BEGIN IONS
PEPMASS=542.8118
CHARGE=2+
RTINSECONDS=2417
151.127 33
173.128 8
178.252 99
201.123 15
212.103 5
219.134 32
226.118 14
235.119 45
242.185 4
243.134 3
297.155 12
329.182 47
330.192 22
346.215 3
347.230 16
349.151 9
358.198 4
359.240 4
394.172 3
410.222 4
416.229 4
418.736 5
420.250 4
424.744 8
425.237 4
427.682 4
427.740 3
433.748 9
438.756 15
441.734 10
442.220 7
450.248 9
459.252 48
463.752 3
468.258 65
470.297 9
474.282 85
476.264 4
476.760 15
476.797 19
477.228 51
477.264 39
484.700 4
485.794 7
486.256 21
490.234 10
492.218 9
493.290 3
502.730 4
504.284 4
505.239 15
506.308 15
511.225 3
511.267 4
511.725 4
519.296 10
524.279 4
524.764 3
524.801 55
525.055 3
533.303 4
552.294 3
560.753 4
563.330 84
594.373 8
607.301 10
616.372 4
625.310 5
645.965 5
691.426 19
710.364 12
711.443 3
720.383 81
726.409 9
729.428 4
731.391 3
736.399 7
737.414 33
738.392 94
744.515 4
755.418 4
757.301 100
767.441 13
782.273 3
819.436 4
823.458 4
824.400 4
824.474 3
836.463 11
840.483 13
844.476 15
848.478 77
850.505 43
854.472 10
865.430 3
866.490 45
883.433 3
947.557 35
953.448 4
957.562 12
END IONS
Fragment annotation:
219.134 → y2+ +SL
347.230 → y3+ +K
737.414 → y6+ +YNI
850.505 → y7+ +I
947.557 → y8+ +P
474.282 → y8++
235.119 → b2+ +HP
511.267 → b4+ +IY
625.310 → b5+ +N
738.392 → b6+ +I
866.490 → b7+ +K
433.748 → b7++
477.264 → b8++ +S
201.123 → y2-H2O+
330.192 → b3-H2O+
607.301 → b5-H2O+
720.383 → b6-H2O+
848.478 → b7-H2O+
424.744 → b7-H2O++
425.237 → b7-NH3++
468.258 → b8-H2O++
242.185 → internal IK
504.284 → internal IYNI
519.296 → internal YNIK
729.428 → internal PIYNIK
Best candidate: HPIYNIKSL
P(correct): 0.99
Not ruled out: none found
Modifications: none | Formula: C51H81N13O13 | Precursor mass error: +1.3 ppm | Share of listed intensity explained: 44% | Taxon: Homo sapiens | Order taken from the database: none

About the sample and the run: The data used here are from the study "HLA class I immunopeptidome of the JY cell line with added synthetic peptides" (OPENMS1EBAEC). This sample is of Homo sapiens origin. Sample conditions: strain: JY cell line. Prep note: protease digestion skipped. Ions fragmented via CID.